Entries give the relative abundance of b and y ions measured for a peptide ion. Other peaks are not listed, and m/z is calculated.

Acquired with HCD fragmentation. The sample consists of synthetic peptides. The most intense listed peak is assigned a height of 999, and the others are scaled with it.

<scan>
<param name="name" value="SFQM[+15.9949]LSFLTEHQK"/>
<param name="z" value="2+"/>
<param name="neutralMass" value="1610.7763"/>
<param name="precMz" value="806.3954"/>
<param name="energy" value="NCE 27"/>
<mz>147.113 235.108 275.171 363.166 412.230 510.202 541.273 623.286 625.316 642.321 689.345 710.318 755.405 762.879 857.386 902.473 970.470 989.505 1102.589 1249.625 1337.620 1377.683</mz>
<rel_int>90 170 120 250 260 380 140 140 140 440 380 40 320 110 30 490 30 999 579 390 80 50</rel_int>
<ann>"y1" "b2" "y2" "b3" "y3" "b4" "y4" "b5" "y10^2+" "y5" "y11^2+" "b6" "y6" "y12^2+" "b7" "y7" "b8" "y8" "y9" "y10" "b11" "y11"</ann>
</scan>

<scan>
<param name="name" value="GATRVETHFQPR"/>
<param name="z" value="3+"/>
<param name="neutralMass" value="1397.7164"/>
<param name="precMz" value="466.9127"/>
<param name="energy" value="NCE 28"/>
<mz>129.066 175.119 272.172 274.153 307.666 342.682 358.190 386.215 393.206 400.230 426.720 457.728 485.283 500.254 507.262 547.299 564.283 585.312 614.326 635.836 671.355 684.358 715.373 785.405 852.432</mz>
<rel_int>30 50 160 20 10 290 10 30 410 280 360 20 30 100 30 999 90 20 420 150 60 110 330 30 70</rel_int>
<ann>"b2" "y1" "y2" "y4^2+" "b6^2+" "y5^2+" "b7^2+" "b4" "y6^2+" "y3" "b8^2+" "y7^2+" "b5" "b9^2+" "y8^2+" "y4" "b10^2+" "y9^2+" "b6" "y10^2+" "y11^2+" "y5" "b7" "y6" "b8"</ann>
</scan>

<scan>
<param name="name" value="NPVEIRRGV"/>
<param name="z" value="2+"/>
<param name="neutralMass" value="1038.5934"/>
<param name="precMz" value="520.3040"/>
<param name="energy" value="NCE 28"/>
<mz>212.103 300.701 311.171 331.209 414.756 433.254 440.214 461.764 463.283 600.394 709.399 729.437</mz>
<rel_int>428 476 428 333 190 666 523 285 999 761 143 333</rel_int>
<ann>"b2" "y5^2+" "b3" "y3" "y7^2+" "b7^2+" "b4" "b8^2+" "y8^2+" "y5" "b6" "y6"</ann>
</scan>

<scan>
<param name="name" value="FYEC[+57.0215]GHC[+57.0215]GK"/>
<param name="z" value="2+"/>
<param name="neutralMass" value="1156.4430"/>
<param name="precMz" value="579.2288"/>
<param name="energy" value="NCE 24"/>
<mz>147.113 204.134 311.139 359.642 364.165 424.163 440.182 501.224 505.695 558.245 600.212 718.276 794.293 847.319 954.323 1010.382</mz>
<rel_int>20 90 400 20 130 260 140 60 410 180 40 490 100 999 80 140</rel_int>
<ann>"y1" "y2" "b2" "y6^2+" "y3" "y7^2+" "b3" "y4" "y8^2+" "y5" "b4" "y6" "b6" "y7" "b7" "y8"</ann>
</scan>

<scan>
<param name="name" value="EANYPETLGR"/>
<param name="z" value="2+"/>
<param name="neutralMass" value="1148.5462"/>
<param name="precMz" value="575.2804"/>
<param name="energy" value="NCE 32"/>
<mz>175.119 201.087 232.140 315.130 336.687 345.224 418.219 446.272 478.193 575.315 672.367 835.431 949.474</mz>
<rel_int>30 50 40 140 100 30 20 90 20 150 999 110 100</rel_int>
<ann>"y1" "b2" "y2" "b3" "y6^2+" "y3" "y7^2+" "y4" "b4" "y5" "y6" "y7" "y8"</ann>
</scan>

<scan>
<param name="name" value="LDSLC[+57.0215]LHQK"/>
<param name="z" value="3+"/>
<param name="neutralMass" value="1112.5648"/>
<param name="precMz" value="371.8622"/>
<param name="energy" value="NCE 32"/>
<mz>138.089 147.113 206.619 229.118 275.171 316.150 343.176 399.718 412.230 443.234 500.748 525.314 685.345 798.429 885.461</mz>
<rel_int>20 160 10 190 390 80 210 200 839 90 40 410 999 180 10</rel_int>
<ann>"y2^2+" "y1" "y3^2+" "b2" "y2" "b3" "y5^2+" "y6^2+" "y3" "y7^2+" "y8^2+" "y4" "y5" "y6" "y7"</ann>
</scan>

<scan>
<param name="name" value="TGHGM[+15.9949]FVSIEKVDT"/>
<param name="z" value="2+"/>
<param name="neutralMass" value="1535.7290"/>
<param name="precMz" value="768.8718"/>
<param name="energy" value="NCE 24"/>
<mz>296.135 353.157 462.256 500.192 591.298 602.295 647.261 651.829 689.837 704.383 709.343 718.348 746.329 791.415 833.361 946.445 1037.551 1075.488 1203.583 1241.608</mz>
<rel_int>200 40 120 80 120 160 80 879 440 40 999 160 200 160 40 120 40 280 40 120</rel_int>
<ann>"b3" "b4" "y4" "b5" "y5" "b11^2+" "b6" "b12^2+" "y12^2+" "y6" "b13^2+" "y13^2+" "b7" "y7" "b8" "b9" "y9" "b10" "b11" "y11"</ann>
</scan>

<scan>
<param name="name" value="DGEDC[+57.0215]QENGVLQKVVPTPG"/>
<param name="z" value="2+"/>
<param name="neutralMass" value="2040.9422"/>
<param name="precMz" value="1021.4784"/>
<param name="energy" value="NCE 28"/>
<mz>173.092 274.140 302.098 371.193 470.261 577.156 697.424 705.214 737.317 786.852 825.483 834.257 836.386 884.912 935.436 938.567 948.300 1005.321 1094.657 1104.390 1208.700 1217.474 1345.532</mz>
<rel_int>999 62 21 479 104 42 62 42 21 83 42 42 62 21 21 83 21 42 42 62 42 42 42</rel_int>
<ann>"y2" "y3" "b3" "y4" "y5" "b5" "y7" "b6" "b13^2+" "b14^2+" "y8" "b7" "b15^2+" "b16^2+" "b17^2+" "y9" "b8" "b9" "y11" "b10" "y12" "b11" "b12"</ann>
</scan>